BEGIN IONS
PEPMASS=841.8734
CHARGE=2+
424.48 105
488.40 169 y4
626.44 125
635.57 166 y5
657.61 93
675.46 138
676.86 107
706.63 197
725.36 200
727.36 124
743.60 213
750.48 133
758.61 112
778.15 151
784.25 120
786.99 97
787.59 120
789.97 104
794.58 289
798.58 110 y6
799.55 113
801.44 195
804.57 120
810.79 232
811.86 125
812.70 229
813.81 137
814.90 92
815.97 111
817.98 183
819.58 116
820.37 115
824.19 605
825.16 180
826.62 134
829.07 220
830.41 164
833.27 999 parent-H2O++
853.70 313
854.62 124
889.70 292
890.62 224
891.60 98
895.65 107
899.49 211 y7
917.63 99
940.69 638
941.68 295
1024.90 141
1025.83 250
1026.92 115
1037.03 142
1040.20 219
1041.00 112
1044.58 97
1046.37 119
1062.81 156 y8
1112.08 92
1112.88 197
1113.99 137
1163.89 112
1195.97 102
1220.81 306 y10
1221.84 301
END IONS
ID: DTFVGTYTYM[Oxidation]SPER, 99%
Modified residues: oxidation on M10
Mass error: +1.7 ppm
Source protein: mitogen-activated protein kinase kinase (NQK-1, D8SYB3)
Location: 220-233
Taxon: Selaginella moellendorffii
Stretches of unproven order: D1-V4, G5-T6, S11-R14

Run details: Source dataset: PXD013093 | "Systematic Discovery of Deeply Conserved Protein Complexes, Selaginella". The analysed material came from Selaginella moellendorffii. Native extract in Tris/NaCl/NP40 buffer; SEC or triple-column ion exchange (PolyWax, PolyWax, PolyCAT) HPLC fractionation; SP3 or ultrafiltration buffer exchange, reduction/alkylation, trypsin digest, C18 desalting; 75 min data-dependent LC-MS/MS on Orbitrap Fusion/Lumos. Recorded for this sample: run type: fraction series; material: green tissue; extract: native protein extract, size exclusion chromatography; fraction: SEC fraction 03. Protease for the digest: trypsin. These spectra were measured on Orbitrap Fusion Lumos. Fragment tolerance: 0.5 m/z.